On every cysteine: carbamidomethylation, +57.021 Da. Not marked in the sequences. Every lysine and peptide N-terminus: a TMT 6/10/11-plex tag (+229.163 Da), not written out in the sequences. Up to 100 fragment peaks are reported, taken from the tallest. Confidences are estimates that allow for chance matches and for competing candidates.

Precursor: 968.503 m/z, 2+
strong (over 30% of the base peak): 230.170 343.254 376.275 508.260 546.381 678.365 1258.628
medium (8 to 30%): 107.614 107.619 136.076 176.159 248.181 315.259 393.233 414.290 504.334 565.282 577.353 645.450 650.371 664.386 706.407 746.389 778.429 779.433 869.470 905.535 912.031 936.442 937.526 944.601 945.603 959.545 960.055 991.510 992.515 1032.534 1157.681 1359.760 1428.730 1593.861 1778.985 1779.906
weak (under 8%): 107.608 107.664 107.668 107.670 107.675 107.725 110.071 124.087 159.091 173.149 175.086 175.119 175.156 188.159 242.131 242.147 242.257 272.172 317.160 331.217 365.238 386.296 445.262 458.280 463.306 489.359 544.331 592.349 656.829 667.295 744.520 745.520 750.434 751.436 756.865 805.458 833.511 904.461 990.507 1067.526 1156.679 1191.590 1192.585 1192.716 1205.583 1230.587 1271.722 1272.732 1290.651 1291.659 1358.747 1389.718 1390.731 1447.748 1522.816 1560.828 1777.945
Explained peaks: 376.275 (y(1)), 504.334 (y(2)), 706.407 (y(3)), 869.470 (y(4)), 1032.534 (y(5)), 1258.628 (y(7)), 1428.730 (y(9)), 393.233 (b(1)), 508.260 (b(2)), 565.282 (b(3)), 678.365 (b(4)), 904.461 (b(6)), 1067.526 (b(7)), 1230.587 (b(8)), 365.238 (a(1)), 650.371 (a(4)), 136.076 (imm(Y)), 159.091 (imm(W)), 230.170 (whole tag)
Best hit: YDGLPEYYW[+15.9949]QK (confidence 0.90)
Modified residues: oxidation on W9 | Bond coverage: 9 of 10 | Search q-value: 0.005 | Measured neutral mass: 1934.991 Da

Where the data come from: The sample was sourced from Oceanidesulfovibrio marinus. The digesting enzyme was trypsin. Run on Q Exactive Plus, fragmented with HCD.